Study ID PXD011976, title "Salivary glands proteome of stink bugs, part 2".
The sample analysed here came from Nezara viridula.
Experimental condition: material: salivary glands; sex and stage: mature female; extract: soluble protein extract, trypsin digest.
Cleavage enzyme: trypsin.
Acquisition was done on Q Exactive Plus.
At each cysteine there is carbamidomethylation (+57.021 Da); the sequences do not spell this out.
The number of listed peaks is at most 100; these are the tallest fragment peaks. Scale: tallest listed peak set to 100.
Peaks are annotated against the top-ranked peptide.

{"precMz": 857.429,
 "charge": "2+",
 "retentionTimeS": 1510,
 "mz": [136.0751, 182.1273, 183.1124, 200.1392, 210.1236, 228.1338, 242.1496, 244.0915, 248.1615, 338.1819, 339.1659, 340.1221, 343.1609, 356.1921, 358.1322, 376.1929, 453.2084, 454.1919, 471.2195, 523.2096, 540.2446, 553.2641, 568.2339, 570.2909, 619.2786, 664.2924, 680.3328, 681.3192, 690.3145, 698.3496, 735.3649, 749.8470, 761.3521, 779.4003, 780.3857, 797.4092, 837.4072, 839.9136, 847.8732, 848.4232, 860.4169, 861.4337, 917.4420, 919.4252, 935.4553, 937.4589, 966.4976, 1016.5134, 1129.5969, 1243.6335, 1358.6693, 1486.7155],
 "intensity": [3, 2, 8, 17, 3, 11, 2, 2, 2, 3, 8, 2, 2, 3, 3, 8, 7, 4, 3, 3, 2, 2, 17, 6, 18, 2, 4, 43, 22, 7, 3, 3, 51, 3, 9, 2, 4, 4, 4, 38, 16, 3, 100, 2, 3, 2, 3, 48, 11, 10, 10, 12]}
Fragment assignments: 376.1929 y4, 619.2786 y7 +GGE, 690.3145 y8 +A, 761.3521 y9 +A, 860.4169 y10 +V, 917.4420 y11 +G, 1016.5134 y12 +V, 1129.5969 y13 +L, 1243.6335 y14 +N, 1358.6693 y15 +D, 1486.7155 y16 +Q, 228.1338 b2 +QV, 356.1921 b3 +Q, 471.2195 b4 +D, 698.3496 b6 +NL, 797.4092 b7 +V, 210.1236 b2-H2O, 338.1819 b3-H2O, 339.1659 b3-NH3, 453.2084 b4-H2O, 454.1919 b4-NH3, 568.2339 b5-NH3, 680.3328 b6-H2O, 681.3192 b6-NH3, 779.4003 b7-H2O, 780.3857 b7-NH3, 837.4072 b8-NH3, 200.1392 a2, 848.4232 parent-H2O^2, 242.1496 internal VAA, 244.0915 internal QD, 343.1609 internal VQD, 358.1322 internal QDN
Peptide matches:
1. QVQDNLVGVAAGGEGGSR (99%)
Modifications: none | Theoretical neutral mass: 1712.8442 Da | Backbone bonds with an ion: 11 of 17 | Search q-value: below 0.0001 | Residues the ladder does not order: Q1-V2, G12-E14, G15-R18